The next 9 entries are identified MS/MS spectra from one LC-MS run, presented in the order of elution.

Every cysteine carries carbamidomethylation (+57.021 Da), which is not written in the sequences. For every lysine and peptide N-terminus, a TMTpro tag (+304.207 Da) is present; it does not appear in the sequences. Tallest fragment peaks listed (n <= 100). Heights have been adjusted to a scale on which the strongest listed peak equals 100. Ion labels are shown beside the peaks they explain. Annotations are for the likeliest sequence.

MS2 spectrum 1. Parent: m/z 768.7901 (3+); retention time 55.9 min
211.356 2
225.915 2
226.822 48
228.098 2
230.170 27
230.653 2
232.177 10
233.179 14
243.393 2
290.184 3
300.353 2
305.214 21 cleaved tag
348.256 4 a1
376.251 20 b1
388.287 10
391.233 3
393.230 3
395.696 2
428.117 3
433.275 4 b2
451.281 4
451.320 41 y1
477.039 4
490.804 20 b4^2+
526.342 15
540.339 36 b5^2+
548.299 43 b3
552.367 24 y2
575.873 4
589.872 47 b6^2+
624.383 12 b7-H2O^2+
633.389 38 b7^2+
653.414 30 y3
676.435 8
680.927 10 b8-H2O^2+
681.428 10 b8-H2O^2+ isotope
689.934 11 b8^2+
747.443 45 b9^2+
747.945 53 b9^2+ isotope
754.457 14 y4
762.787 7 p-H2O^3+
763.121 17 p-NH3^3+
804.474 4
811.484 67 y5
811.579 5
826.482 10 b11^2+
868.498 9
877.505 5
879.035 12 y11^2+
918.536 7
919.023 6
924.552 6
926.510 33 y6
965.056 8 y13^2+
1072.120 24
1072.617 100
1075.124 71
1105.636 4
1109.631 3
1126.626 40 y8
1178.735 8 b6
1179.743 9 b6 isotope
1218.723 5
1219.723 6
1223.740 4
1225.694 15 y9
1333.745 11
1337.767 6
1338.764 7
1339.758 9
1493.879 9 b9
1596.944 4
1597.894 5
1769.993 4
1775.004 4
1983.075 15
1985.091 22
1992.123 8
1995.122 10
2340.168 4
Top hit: AGDKVVSIDGTTTK - almost certain

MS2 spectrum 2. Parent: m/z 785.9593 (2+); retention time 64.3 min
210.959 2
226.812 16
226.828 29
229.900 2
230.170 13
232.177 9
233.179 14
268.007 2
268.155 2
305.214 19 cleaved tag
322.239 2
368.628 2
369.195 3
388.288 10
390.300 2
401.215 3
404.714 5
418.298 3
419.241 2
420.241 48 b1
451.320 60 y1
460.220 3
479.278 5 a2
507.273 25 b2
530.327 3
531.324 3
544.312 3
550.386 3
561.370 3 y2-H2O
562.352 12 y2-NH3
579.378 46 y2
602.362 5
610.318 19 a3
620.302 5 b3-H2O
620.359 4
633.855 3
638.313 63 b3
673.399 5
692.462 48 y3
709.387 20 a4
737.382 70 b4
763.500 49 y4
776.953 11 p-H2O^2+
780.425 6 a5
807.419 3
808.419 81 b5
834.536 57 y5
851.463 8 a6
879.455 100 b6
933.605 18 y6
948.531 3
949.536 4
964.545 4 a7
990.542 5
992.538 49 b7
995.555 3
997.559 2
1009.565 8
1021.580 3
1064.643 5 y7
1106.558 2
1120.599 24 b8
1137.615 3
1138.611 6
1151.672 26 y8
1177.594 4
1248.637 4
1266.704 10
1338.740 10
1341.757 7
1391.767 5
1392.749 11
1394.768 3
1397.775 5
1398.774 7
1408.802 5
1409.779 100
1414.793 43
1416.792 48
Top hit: DSMVAALQK - almost certain

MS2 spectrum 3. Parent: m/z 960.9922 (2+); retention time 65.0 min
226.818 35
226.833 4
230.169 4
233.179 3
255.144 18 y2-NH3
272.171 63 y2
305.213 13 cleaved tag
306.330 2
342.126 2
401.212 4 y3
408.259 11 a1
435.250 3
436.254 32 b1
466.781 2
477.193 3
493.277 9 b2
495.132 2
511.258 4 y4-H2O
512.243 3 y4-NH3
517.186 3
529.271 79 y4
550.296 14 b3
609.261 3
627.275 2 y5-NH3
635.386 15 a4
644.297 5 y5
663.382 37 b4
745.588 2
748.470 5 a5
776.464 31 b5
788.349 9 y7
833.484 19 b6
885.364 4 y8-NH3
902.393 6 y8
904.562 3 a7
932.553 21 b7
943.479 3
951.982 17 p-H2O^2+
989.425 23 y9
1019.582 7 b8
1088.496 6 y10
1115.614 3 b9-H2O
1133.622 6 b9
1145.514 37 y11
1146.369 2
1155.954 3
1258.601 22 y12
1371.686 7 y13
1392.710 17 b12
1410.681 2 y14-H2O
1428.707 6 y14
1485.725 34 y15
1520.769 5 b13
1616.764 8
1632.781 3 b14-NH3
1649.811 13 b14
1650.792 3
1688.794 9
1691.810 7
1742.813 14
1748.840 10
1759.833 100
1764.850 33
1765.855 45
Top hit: MGGLLGVSNGSDQEPR - almost certain

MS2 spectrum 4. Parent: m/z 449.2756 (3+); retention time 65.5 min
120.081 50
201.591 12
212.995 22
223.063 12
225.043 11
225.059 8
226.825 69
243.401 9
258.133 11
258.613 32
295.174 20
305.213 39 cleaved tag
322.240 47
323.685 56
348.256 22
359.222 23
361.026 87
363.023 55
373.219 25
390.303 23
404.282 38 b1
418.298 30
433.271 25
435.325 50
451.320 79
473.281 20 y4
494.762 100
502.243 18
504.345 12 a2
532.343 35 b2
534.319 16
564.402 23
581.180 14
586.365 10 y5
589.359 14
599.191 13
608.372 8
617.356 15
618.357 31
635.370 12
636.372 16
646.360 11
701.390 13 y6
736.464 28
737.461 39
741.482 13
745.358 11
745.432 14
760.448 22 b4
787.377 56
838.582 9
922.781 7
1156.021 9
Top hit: VQLDLVAQR - highly likely

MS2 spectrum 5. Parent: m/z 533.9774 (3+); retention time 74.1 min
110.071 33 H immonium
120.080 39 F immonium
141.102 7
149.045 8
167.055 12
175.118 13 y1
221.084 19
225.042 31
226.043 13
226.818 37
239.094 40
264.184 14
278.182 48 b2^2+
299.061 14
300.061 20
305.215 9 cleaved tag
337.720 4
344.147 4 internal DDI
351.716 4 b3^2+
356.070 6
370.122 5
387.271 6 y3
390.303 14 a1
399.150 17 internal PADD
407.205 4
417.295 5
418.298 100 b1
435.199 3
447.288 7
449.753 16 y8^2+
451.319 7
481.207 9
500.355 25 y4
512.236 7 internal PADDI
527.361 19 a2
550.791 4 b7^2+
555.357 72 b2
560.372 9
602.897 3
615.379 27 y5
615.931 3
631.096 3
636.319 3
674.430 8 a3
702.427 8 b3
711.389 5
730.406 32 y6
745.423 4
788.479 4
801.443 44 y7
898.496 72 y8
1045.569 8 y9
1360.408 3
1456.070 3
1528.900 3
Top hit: LHFPADDIVIR - almost certain

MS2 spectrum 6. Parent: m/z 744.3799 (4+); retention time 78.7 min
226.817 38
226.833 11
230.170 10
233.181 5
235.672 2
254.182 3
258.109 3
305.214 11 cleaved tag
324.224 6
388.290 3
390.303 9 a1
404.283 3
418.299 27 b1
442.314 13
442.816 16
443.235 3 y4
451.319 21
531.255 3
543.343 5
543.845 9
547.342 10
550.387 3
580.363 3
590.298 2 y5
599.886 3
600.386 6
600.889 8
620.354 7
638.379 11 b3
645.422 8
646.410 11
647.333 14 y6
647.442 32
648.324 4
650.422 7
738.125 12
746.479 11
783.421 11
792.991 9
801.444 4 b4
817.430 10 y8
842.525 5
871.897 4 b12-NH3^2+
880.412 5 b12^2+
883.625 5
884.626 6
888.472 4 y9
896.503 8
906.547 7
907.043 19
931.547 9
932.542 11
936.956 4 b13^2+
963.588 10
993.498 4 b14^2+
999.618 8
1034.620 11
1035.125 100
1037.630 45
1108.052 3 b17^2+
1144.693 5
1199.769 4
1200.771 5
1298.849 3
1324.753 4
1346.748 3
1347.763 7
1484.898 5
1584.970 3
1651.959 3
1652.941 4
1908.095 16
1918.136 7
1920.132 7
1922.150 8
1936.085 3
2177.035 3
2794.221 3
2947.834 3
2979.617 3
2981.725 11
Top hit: LGYYNDTNDNRELLTAGLGFNGPR - almost certain
Probable co-eluting peptide: VTDYLQM(ox)GQEVPVK (3+), giving y1 at 451.319 | y2 at 550.387 | b3 at 620.354 | y3 at 647.442 | b4 at 783.421 | b5 at 896.503

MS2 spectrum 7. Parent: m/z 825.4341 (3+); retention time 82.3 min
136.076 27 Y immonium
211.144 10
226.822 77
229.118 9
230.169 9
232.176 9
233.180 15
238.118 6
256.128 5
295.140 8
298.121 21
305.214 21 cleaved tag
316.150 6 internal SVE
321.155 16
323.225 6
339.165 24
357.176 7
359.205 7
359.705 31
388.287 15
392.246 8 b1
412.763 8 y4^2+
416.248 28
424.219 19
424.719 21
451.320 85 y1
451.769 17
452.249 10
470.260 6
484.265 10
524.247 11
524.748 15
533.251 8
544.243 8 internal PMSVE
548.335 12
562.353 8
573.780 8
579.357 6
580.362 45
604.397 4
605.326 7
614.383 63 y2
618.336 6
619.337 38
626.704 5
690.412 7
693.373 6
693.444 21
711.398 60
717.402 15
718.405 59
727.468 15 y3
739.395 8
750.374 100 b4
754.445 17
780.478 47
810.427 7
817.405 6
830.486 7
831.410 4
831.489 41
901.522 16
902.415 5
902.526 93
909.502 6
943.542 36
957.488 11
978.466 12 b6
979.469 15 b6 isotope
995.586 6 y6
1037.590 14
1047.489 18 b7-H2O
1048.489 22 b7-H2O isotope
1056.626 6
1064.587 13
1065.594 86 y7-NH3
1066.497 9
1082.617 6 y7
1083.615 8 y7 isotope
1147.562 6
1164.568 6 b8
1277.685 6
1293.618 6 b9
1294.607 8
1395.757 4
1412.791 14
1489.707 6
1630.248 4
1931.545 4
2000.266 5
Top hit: SWGDPMSVEVSGNPLYK - almost certain

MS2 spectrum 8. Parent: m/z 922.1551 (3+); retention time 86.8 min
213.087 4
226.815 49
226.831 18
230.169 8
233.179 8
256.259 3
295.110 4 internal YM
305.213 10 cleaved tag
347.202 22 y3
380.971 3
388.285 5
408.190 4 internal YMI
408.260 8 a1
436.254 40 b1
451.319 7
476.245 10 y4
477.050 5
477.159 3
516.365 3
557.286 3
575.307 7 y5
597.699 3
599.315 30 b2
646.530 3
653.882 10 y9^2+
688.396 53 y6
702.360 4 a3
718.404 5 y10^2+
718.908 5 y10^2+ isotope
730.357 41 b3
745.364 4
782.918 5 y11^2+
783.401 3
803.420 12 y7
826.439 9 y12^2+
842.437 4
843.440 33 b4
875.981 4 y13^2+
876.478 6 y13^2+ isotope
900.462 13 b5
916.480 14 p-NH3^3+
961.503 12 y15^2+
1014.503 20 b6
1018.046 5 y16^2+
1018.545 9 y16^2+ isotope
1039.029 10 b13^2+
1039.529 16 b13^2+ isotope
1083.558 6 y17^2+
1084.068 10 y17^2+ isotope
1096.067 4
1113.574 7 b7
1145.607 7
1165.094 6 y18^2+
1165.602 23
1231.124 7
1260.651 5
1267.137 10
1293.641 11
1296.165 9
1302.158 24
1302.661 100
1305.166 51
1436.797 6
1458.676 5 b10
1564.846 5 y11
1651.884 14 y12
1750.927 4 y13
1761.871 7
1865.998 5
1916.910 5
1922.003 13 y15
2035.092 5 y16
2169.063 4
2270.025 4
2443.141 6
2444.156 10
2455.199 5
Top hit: MYMIGNVSEEAKDLVETAR - almost certain

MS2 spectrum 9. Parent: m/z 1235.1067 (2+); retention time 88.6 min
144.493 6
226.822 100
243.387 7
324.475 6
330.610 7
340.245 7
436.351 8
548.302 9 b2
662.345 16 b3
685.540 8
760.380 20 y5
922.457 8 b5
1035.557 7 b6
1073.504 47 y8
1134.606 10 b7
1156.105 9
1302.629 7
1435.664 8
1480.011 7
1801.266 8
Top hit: NENPYIVFDPTDFQFYR - highly likely

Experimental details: Sample origin: Bdellovibrio bacteriovorus HD100. Experimental condition: strain: HD100 and K-12 MG1655; material: cell pellet; genotype: wild type; medium: Ca/HEPES buffer. Proteolysis: trypsin. The spectra were recorded on Orbitrap Fusion Lumos.